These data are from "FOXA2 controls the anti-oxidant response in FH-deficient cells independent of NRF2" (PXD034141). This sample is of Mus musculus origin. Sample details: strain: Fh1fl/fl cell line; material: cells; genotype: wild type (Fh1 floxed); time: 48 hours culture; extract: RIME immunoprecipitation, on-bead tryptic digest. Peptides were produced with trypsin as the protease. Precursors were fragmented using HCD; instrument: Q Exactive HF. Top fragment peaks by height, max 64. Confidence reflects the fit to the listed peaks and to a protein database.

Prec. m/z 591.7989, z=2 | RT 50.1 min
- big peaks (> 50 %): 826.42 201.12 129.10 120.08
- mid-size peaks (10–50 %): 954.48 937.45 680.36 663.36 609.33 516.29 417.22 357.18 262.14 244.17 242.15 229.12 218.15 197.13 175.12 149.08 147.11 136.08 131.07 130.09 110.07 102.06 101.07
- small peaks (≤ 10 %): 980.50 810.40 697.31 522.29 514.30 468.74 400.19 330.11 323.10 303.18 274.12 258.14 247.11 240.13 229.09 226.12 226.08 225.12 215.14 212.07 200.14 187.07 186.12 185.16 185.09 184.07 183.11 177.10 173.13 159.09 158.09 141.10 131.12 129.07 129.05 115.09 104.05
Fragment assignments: 175.12 y(1), 303.18 y(2), 417.22 y(3), 516.29 y(4), 663.36 y(5), 826.42 y(6), 954.48 y(7), 229.12 b(2), 357.18 b(3), 158.09 y(1)-NH3, 400.19 y(3)-NH3, 937.45 y(7)-NH3, 201.12 a(2), 242.15 internal-IQ, 101.07 Q immonium, 120.08 F immonium, 136.08 Y immonium
Candidates, best first: {"DIQYFVNQR": "very high"}
Calculated monoisotopic mass: 1181.5829 Da
Precursor mass error: +0.3 ppm
Explained intensity: 48%
Cleavages seen: 7 of 8
Protein: Proline-serine-threonine phosphatase-interacting protein 2 (Pstpip2, Q99M15)
Taxon: Mus musculus